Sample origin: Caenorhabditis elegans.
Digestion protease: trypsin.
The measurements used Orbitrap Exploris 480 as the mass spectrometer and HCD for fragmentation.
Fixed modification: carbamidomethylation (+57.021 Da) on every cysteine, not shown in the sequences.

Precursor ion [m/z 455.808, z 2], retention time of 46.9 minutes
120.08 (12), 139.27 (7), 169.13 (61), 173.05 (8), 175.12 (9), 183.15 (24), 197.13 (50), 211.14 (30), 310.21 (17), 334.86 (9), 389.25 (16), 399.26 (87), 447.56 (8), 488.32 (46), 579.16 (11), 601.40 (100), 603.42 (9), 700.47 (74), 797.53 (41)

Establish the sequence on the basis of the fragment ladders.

At charge 2+, a precursor m/z of 455.808 gives a neutral mass of 909.601 Da.

y ladder as read from the C-terminus, with water plus a proton (19.018) as the base:
y1 175.12: +156.10 = R
y3 389.25: +214.13 = maybe L/I + T; order not shown
y4 488.32: +99.07 = V
y5 601.40: +113.08 = L/I
y6 700.47: +99.07 = V
y7 797.53: +97.06 = P
MH+ minus the last y ion: 113.08 = L/I

Reading the b ions from the N-terminus, with a proton (1.007) as the start:
b2 211.14: +210.13 = maybe L/I + P; order not shown
b3 310.21: +99.07 = V

Sequence with mass gaps: LPVLV<gap 214.13>R. I and L are not distinguished.

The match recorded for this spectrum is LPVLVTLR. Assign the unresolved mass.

214.13: TL, 214.132 by calculation
Total: 909.601 Da calculated, 909.601 Da from the precursor.

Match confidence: 99%
Matched peaks: y5 at 601.40 | y7^2 at 399.26 | y6 at 700.47 | internal-PV-CO at 169.13 | internal-PV at 197.13 | y4 at 488.32 | y7 at 797.53 | b2 at 211.14 | a2 at 183.15 | b3 at 310.21 | y3 at 389.25 | y1 at 175.12